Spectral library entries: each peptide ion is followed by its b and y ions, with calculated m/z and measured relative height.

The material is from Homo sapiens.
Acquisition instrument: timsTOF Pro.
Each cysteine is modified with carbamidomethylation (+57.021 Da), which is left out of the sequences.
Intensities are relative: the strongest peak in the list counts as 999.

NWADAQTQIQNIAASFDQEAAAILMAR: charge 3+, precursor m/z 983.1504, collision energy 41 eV
377.197[999] y3+;
487.194[260] b4+;
490.281[839] y4+;
537.292[639] y10++;
558.231[270] b5+;
603.365[220] y5+;
674.402[410] y6+;
686.289[509] b6+;
745.439[699] y7+;
787.337[100] b7+;
816.476[340] y8+;
915.396[370] b8+;
945.519[180] y9+;
960.486[410] y18++;
1073.577[120] y10+;
1188.604[220] y11+;
1270.581[370] b11+;
1335.673[410] y12+;
1383.665[430] b12+;
1493.742[340] y14+;
1612.771[370] b15+

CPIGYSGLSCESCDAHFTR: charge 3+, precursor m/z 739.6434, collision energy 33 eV
276.167[165] y2+;
316.169[735] y5++;
371.175[999] b3+;
423.235[347] y3+;
428.196[223] b4+;
453.698[281] y7++;
497.214[380] y8++;
560.294[784] y4+;
561.735[503] y9++;
591.260[322] b5+;
631.331[520] y5+;
641.751[586] y10++;
678.292[173] b6+;
685.267[578] y11++;
735.313[206] b7+;
741.809[190] y12++;
746.358[363] y6+;
770.319[471] y13++;
813.835[206] y14++;
848.397[471] b8+;
895.367[272] y15++;
906.389[495] y7+;
923.878[595] y16++;
935.429[74] b9+;
980.420[330] y17++;
993.421[91] y8+;
1028.946[264] y18++;
1095.460[91] b10+;
1122.463[289] y9+;
1282.494[74] y10+;
1311.534[83] b12+;
1369.526[83] y11+

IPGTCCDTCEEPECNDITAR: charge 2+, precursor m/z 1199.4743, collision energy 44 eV
575.315[771] y5+;
1075.484[999] y9+;
1323.465[438] b11+;
1333.569[456] y11+;
1493.599[158] y12+

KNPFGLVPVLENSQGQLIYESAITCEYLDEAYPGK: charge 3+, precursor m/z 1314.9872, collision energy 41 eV
301.187[716] y3+;
464.250[350] y4+;
535.287[150] y5+;
664.330[366] y6+;
756.440[633] b7+;
892.441[150] y8+;
968.039[682] b18++;
1055.504[150] y9+;
1157.608[999] b21++;
1193.126[949] b22++;
1249.668[733] b23++;
1308.731[300] b12+;
1318.115[166] y23++;
1344.578[649] y11+;
1444.729[749] b26++;
1445.625[183] y12+